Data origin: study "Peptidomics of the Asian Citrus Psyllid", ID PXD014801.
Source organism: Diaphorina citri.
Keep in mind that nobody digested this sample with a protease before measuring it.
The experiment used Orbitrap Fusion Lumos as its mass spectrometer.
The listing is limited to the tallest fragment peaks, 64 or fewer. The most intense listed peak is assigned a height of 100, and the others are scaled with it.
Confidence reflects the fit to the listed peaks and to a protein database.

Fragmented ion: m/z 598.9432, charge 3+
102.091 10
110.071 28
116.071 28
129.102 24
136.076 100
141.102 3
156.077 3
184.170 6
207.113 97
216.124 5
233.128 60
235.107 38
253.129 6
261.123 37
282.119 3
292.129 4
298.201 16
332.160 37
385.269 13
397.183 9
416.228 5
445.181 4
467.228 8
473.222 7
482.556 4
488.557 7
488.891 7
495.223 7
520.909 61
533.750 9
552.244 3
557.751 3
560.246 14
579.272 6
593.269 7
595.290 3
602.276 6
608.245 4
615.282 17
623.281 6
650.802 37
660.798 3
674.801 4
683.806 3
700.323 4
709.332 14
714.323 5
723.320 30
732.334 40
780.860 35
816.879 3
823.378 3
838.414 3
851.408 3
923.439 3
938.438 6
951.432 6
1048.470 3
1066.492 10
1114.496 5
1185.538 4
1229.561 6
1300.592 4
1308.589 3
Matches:
1. YAPYAYGASKYYGSHP	99%
Mods: none
Elemental formula: C86H111N19O24
Calculated mass: 1793.8049 Da
Matched intensity: 77%
Protein: Cuticle protein 12.5-like isoform X1 (LOC103514025, A0A1S3D9B9)
Position in protein: 182-197
Organism: Diaphorina citri
Measured neutral mass: 1793.808 Da
Residues the ladder does not order: Y1-A2, G7-A8, K10-Y11, G13-S14
Labelled peaks: y1 (116.071); y2 (253.129); y4 (397.183); y5 (560.246); y7 (851.408); y8 (938.438); y10 (1066.492); y10++ (533.750); y11 (1229.561); y11++ (615.282); y12 (1300.592); y12++ (650.802); y13++ (732.334); y13+++ (488.557); y14++ (780.860); y14+++ (520.909); b2 (235.107); b3 (332.160); b4 (495.223); a2 (207.113); a4 (467.228); parent-NH3+++ (593.269); internal PY-CO (233.128); internal PY (261.123); internal GSH (282.119); internal AYG (292.129); internal YGSH (445.181); internal PYAYG (552.244); internal PYAYGA (623.281); imm H (110.071); imm Y (136.076); y13+++ iso1 (488.891)